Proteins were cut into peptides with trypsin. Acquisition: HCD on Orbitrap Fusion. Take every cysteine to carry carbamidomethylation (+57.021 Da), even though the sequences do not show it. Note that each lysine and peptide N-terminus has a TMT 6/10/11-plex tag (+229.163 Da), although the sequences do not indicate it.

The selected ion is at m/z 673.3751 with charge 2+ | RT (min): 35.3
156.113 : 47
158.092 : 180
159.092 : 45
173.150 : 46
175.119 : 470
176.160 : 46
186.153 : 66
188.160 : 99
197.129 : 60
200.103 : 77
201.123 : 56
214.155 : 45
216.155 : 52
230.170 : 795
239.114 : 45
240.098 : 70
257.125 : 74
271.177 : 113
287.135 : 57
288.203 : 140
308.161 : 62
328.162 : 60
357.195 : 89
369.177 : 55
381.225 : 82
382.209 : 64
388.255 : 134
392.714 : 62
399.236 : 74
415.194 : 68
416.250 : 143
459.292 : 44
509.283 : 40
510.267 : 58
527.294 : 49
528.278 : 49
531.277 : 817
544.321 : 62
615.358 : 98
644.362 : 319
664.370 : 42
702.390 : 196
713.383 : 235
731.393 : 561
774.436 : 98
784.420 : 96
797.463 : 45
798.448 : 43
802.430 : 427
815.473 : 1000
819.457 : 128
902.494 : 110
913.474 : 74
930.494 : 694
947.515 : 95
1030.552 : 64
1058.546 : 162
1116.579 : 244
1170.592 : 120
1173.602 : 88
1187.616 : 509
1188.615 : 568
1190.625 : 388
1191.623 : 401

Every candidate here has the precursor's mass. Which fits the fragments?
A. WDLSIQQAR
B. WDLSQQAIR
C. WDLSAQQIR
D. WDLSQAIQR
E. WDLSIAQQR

Result: C, WDLSAQQIR. Matched b and y ions stand at 9 for A, 11 for B, 13 for C, 9 for D and 9 for E.

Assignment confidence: very high, 99%
Fragment annotation: 175.119 -> y1; 288.203 -> y2; 544.321 -> y4; 615.358 -> y5; 702.390 -> y6; 815.473 -> y7; 416.250 -> b1; 531.277 -> b2; 644.362 -> b3; 731.393 -> b4; 802.430 -> b5; 930.494 -> b6; 1058.546 -> b7; 158.092 -> y1-NH3; 271.177 -> y2-NH3; 399.236 -> y3-NH3; 527.294 -> y4-NH3; 797.463 -> y7-H2O; 798.448 -> y7-NH3; 713.383 -> b4-H2O; 784.420 -> b5-H2O; 388.255 -> a1; 774.436 -> a5; 902.494 -> a6; 1030.552 -> a7; 664.370 -> prec-H2O^2; 200.103 -> AQ internal; 201.123 -> LS internal; 257.125 -> QQ internal; 287.135 -> SAQ internal; 328.162 -> AQQ internal; 415.194 -> SAQQ internal; 159.092 -> imm. W; 230.170 -> whole tag